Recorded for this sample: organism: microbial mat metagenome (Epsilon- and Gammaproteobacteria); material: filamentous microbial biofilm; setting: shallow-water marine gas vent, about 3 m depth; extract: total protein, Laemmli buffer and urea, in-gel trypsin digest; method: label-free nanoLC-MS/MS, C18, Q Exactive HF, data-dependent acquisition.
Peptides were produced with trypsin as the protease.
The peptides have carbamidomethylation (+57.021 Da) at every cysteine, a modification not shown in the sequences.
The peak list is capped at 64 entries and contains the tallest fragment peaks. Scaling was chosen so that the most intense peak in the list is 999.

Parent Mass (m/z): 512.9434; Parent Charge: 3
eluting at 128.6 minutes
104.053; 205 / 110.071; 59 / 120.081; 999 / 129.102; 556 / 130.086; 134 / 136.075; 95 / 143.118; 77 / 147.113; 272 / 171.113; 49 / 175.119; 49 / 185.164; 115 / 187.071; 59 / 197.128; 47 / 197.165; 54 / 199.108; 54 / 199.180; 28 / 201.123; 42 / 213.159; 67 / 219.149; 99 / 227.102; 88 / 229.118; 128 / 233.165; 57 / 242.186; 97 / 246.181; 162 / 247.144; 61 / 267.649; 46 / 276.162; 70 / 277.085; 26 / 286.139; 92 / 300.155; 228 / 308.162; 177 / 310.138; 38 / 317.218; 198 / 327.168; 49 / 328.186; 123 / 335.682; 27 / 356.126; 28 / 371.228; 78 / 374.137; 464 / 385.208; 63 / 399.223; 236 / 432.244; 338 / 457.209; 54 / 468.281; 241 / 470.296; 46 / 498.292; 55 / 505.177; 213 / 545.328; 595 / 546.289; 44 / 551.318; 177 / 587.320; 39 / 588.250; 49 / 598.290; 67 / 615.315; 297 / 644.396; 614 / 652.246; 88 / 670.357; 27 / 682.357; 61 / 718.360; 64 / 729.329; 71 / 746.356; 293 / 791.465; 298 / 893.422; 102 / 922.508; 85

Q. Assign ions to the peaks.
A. 147.113 (y1), 246.181 (y2), 317.218 (y3), 432.244 (y4), 545.328 (y5), 644.396 (y6), 791.465 (y7), 922.508 (y8), 242.186 (b2), 468.281 (b4), 615.315 (b5), 308.162 (b5^2), 746.356 (b6), 893.422 (b7), 129.102 (y1-H2O), 130.086 (y1-NH3), 551.318 (b5-CH4SO), 598.290 (b5-NH3), 682.357 (b6-CH4SO), 729.329 (b6-NH3), 587.320 (a5), 718.360 (a6), 143.118 (AV-CO internal), 171.113 (AV internal), 185.164 (VI-CO internal), 187.071 (DA internal), 199.108 (PE-CO internal), 201.123 (ID-CO internal), 213.159 (VI internal), 219.149 (FV-CO internal), 227.102 (PE internal), 229.118 (ID internal), 247.144 (FV internal), 277.085 (EM(ox) internal), 286.139 (DAV internal), 300.155 (IDA internal), 328.186 (VID internal), 356.126 (PEM(ox)-H2O internal), 374.137 (PEM(ox) internal), 399.223 (VIDA internal), 505.177 (PEM(ox)M internal), 652.246 (PEM(ox)MF internal), 104.053 (immonium M), 120.081 (immonium F)

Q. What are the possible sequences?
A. KLPEM(ox)MFVIDAVK
Reliability: very strong
Competing matches: none close

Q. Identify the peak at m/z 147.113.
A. The peak at m/z 147.113 is the ion y1, which here means the last residue (K), charge 1+.

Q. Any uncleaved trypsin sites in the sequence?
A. Cleavage was missed after K1, for a total of 1.

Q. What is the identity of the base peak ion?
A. Identity of m/z 120.081: immonium F - the immonium ion of phenylalanine.